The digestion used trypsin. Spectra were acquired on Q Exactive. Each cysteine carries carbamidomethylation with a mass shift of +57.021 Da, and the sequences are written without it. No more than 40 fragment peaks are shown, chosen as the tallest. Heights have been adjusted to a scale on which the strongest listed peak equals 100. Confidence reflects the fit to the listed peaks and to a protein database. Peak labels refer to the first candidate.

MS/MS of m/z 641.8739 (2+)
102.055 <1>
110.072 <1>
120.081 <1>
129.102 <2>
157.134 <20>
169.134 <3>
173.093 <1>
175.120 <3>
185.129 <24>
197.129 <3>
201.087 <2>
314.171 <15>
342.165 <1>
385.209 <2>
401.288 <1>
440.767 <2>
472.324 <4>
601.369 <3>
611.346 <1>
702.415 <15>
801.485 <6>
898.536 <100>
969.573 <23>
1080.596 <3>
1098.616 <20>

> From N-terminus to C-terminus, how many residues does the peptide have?
Residues: 12.

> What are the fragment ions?
m/z 102.055: imm E
m/z 157.134: a2
m/z 169.134: internal PV-CO
m/z 173.093: internal EA-CO
m/z 175.120: y1
m/z 185.129: b2
m/z 197.129: internal PV
m/z 201.087: internal EA
m/z 314.171: b3
m/z 385.209: b4
m/z 401.288: y3
m/z 440.767: y8-H2O++
m/z 472.324: y4
m/z 601.369: y5
m/z 702.415: y6
m/z 801.485: y7
m/z 898.536: y8
m/z 969.573: y9
m/z 1080.596: y10-H2O
m/z 1098.616: y10

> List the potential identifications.
ALEAPVTEALLR
Probability: 0.99

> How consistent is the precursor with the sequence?
The error is +3.1 ppm relative to the theoretical m/z of 641.8719.

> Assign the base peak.
m/z 898.536 is labelled y8, which refers to the last 8 residues (PVTEALLR), charge 1+.